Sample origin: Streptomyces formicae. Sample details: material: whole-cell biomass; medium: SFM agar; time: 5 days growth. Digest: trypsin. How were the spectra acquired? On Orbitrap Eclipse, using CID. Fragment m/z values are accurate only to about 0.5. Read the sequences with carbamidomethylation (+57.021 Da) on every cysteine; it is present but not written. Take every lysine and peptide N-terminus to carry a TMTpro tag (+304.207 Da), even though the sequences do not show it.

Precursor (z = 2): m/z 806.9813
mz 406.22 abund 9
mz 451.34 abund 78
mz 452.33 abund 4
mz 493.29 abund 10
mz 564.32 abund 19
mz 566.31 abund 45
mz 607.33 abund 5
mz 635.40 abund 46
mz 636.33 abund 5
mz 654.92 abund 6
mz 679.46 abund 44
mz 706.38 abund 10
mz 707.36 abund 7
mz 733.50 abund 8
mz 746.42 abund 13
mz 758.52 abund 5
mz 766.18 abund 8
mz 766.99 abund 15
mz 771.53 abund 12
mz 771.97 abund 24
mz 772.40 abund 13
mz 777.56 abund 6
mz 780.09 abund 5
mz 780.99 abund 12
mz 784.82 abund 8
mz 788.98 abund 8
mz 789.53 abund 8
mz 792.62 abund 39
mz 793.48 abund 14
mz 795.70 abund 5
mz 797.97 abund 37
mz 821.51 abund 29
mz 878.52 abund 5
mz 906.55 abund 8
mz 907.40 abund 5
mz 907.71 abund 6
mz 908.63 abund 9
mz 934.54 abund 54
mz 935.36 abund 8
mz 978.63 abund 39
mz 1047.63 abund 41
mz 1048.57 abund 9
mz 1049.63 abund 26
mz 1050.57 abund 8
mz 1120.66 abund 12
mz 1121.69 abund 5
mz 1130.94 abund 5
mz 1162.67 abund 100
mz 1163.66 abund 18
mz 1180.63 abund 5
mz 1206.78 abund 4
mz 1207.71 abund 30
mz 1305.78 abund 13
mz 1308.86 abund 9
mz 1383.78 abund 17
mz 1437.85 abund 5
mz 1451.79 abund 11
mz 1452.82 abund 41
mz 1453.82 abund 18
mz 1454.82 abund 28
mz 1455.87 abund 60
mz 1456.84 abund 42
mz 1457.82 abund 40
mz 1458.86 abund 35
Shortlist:
* TSAAWLIDK - 0.99
Bonds covered: 8 of 8
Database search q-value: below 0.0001
Order taken from the database: none
Marked peaks: b1 at 406.22, y1 at 451.34, y1 isotope at 452.33, b2 at 493.29, b3 at 564.32, y2 at 566.31, a4 at 607.33, b4 at 635.40, b4 isotope at 636.33, y3 at 679.46, y4 at 792.62, y4 isotope at 793.48, parent-H2O++ at 797.97, b5 at 821.51, a6 at 906.55, b6 at 934.54, b6 isotope at 935.36, y5 at 978.63, b7 at 1047.63, b7 isotope at 1048.57, y6 at 1049.63, y6 isotope at 1050.57, y7 at 1120.66, y7 isotope at 1121.69, b8 at 1162.67, b8 isotope at 1163.66, y8 at 1207.71